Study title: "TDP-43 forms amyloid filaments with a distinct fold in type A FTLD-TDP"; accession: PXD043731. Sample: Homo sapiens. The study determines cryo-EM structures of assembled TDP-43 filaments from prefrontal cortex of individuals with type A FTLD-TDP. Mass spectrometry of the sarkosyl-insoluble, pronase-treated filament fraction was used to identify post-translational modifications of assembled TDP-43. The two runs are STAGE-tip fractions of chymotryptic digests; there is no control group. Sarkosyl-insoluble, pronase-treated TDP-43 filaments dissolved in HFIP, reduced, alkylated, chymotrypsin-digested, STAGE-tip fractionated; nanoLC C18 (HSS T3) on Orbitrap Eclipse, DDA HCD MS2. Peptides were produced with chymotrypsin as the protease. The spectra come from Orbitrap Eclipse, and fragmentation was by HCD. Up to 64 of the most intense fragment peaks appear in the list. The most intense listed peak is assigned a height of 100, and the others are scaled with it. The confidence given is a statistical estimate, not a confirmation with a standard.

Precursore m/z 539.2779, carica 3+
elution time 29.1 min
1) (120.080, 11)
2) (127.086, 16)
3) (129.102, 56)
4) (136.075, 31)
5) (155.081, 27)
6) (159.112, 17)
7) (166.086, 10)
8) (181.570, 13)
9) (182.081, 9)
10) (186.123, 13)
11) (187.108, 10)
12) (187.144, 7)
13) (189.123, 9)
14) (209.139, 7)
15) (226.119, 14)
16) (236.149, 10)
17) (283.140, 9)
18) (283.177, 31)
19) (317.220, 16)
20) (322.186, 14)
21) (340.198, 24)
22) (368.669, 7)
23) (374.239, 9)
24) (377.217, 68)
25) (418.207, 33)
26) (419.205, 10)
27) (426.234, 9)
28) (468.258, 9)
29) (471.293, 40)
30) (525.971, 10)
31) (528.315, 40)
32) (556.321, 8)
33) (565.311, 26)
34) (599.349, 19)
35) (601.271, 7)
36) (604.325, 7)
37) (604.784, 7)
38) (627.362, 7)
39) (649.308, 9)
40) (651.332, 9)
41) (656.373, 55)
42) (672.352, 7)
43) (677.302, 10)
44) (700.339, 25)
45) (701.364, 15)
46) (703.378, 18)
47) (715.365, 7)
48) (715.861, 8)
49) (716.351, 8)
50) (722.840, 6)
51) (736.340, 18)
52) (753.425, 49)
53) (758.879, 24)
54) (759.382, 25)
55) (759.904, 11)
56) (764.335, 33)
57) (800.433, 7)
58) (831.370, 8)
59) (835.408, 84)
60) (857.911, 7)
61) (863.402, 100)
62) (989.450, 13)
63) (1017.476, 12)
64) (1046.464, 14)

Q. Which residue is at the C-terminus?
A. Leucine or isoleucine [L/I].

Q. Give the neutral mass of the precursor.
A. 1614.812 Da, from (m/z − 1.00728) × 3.

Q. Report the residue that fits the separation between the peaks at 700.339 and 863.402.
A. The spacing of 163.063 matches tyrosine (Y), whose residue mass is 163.063.

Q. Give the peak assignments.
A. y2 +GL at 189.123 | y3 +K at 317.220 | y3++ at 159.112 | y4 +G at 374.239 | y5 +P at 471.293 | y5++ at 236.149 | y6 +G at 528.315 | y7 +A at 599.349 | y8 +G at 656.373 | y9 +P at 753.425 | y9++ at 377.217 | y14++ at 651.332 | y15++ +Q at 715.365 | y16++ +S at 758.879 | b2 +VS at 187.108 | b7 at 700.339 | b8 +Y at 863.402 | b10 +PG at 1017.476 | a8 at 835.408 | int(PG-CO) at 127.086 | int(PG) at 155.081 | int(GK) at 186.123 | int(PGA) at 226.119 | int(PGAG) at 283.140 | int(PGK) at 283.177 | int(GPGK) at 340.198 | imm. Y at 136.075 | y15++ 13C at 715.861 | y16++ 13C at 759.382

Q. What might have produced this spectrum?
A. VSQGRDGYPGAGPGKGL (confident)

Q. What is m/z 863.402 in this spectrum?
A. The ion at m/z 863.402 is b8, corresponding to the first 8 residues (VSQGRDGY), charge 1+.

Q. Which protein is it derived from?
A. Disks large-associated protein 3 (DLGAP3, O95886), residues 337 to 353.

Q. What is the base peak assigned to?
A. m/z 863.402 represents b8, namely the first 8 residues (VSQGRDGY), charge 1+.

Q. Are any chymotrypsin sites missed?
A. None.